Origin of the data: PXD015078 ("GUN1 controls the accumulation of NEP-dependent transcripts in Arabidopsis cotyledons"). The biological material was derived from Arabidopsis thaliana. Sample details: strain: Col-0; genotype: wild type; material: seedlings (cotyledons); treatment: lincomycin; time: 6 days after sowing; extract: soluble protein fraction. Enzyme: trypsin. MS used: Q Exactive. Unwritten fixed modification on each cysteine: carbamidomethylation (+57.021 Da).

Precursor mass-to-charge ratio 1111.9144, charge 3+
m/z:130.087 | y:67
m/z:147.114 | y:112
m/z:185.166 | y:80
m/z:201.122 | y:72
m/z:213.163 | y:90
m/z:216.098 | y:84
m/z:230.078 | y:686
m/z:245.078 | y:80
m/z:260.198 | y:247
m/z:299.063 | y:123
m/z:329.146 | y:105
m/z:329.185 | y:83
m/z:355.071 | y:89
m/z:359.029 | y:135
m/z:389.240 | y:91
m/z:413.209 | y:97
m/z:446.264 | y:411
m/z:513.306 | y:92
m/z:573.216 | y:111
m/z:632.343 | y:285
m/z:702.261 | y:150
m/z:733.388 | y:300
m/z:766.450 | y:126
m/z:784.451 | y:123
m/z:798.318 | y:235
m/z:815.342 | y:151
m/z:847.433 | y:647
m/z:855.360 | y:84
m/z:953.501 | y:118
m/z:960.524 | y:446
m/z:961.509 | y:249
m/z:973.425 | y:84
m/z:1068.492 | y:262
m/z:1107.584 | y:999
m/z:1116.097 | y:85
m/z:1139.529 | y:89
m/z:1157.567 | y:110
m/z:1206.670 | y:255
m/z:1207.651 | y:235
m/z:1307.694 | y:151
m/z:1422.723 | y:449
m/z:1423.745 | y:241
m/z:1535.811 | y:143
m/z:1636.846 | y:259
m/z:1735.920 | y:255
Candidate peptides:
- DNVDEELGTLASQLIVTLDTVFLNTWGELK - 0.99
Chemical formula: C149H237N35O51 | Share of listed intensity explained: 79% | Cleavages seen: 21 of 29 | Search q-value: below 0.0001 | From protein: Indole glucosinolate O-methyltransferase 5 (IGMT5, Q9SRD4) | Position in protein: 117-146 | Organism: Arabidopsis thaliana | Residues the ladder does not order: D1-N2, D4-E5, G8-T9, L10-I15
Assigned peaks: 130.087: y1-NH3, 147.114: y1, 201.122: internal VT, 216.098: internal SQ, 230.078: b2, 245.078: internal DE, 260.198: y2, 329.146: b3, 329.185: internal SQL, 389.240: y3, 446.264: y4, 573.216: b5, 632.343: y5, 702.261: b6, 733.388: y6, 798.318: b7-NH3, 815.342: b7, 847.433: y7, 960.524: y8, 973.425: b9, 1068.492: b10-H2O, 1107.584: y9, 1116.097: y20-NH3(2+), 1139.529: b11-H2O, 1206.670: y10, 1307.694: y11, 1422.723: y12, 1535.811: y13, 1636.846: y14, 1735.920: y15